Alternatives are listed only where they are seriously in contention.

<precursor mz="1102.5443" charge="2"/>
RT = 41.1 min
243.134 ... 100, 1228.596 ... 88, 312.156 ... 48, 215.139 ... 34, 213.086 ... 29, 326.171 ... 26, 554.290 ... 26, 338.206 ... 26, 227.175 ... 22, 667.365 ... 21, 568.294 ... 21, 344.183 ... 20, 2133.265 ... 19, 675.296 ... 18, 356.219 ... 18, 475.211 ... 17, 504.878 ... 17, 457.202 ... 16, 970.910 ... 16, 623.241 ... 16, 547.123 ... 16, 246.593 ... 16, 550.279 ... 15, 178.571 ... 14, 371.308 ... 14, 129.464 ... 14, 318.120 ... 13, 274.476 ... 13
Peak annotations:
554.290 y4
1228.596 y10
243.134 b2
356.219 b3
338.206 b3-18
568.294 b5-18
667.365 b6-18
215.139 a2
227.175 internal LI
312.156 internal PVD
326.171 internal IET-18
344.183 internal IET
675.296 internal PVDYAE
Proposed sequence: ELIETVQYPVDYAEMYIK (prob. 0.60) / something unlisted (prob. 0.40)

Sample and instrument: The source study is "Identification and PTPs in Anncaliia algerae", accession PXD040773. Organism(s): Anncaliia algerae. The proteins underwent trypsin digestion. Mass spectrometer: Q Exactive HF. Fragmentation method: HCD.